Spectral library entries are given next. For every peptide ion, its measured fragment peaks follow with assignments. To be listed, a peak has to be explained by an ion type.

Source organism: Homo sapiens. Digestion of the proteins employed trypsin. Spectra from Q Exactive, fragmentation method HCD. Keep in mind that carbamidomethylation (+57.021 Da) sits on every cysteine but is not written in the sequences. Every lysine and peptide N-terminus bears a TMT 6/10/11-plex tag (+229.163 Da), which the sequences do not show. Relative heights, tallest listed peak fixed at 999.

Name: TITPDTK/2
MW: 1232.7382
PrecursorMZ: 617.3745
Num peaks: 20
213.087 24 internal PD
230.170 999 intact tag
303.223 147 a1+
331.218 514 b1+
376.275 326 y1+
416.307 94 a2+
426.291 27 b2-H2O+
444.302 341 b2+
477.323 728 y2+
517.356 71 a3+
527.339 23 b3-H2O+
545.350 383 b3+
592.350 37 y3+
608.373 35 precursor-H2O++
671.393 22 y4-H2O+
689.403 536 y4+
757.429 276 b5+
790.450 226 y5+
858.476 21 b6+
903.534 92 y6+
Match confidence: confident

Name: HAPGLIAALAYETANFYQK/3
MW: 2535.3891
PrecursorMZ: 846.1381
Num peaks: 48
120.081 35 Imm-F
136.076 120 Imm-Y
185.129 39 internal IA
207.113 48 internal AY-CO
230.170 274 intact tag
235.107 27 internal AY
256.166 33 internal IAA
262.118 20 internal NF
265.118 27 internal YE-CO
268.164 21 b3++
287.134 19 internal TAN
293.114 39 internal YE
296.674 74 b4++
353.216 362 b5++
367.229 132 b1+
376.276 288 y1+
409.758 541 b6++
438.266 244 b2+
445.276 999 b7++
452.287 19 internal PGLIA
480.795 836 b8++
486.324 25 y2-H2O+
487.307 59 y2-NH3+
504.335 276 y2+
537.338 180 b9++
572.855 85 b10++
592.341 99 b4+
667.398 293 y3+
677.430 70 a5+
705.425 373 b5+
814.466 105 y4+
818.509 84 b6+
889.546 101 b7+
911.483 33 y5-NH3+
928.509 132 y5+
960.583 166 b8+
982.516 18 y6-NH3+
999.549 78 y6+
1045.678 19 a9+
1073.666 72 b9+
1083.573 24 y7-NH3+
1100.594 98 y7+
1144.704 67 b10+
1212.621 29 y8-NH3+
1229.634 46 y8+
1307.770 20 b11+
1392.697 28 y9+
1463.739 25 y10+
Match confidence: confident